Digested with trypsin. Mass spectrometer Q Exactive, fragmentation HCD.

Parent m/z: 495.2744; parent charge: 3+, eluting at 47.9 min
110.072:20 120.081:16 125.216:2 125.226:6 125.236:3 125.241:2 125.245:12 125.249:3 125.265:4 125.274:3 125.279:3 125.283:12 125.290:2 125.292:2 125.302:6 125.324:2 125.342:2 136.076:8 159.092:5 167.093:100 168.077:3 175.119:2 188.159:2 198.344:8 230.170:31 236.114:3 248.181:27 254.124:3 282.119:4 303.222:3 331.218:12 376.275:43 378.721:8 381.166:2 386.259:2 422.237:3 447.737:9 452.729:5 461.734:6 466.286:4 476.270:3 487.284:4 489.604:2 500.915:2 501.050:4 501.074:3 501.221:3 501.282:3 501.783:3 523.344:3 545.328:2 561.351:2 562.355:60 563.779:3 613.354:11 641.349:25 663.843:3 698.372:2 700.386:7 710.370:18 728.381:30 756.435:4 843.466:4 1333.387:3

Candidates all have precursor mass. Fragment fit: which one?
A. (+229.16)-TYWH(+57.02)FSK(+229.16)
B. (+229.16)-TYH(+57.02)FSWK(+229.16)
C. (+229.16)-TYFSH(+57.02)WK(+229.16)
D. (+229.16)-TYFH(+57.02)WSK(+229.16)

Option C.

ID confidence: 0.90
Annotation:
immonium H 110.072
immonium F 120.081
immonium Y 136.076
immonium W 159.092
intact tag 230.170
internal SH(+57.02)-CO 254.124
internal SH(+57.02) 282.119
a1 303.222
b1 331.218
y1 376.275
y3++ 378.721
internal H(+57.02)W 381.166
y4++ 422.237
b5-H2O++ 452.729
b5++ 461.734
a2 466.286
b2-H2O 476.270
y2-NH3 545.328
y2 562.355
a3 613.354
b3 641.349
a4 700.386
b4-H2O 710.370
b4 728.381
y3 756.435
y4 843.466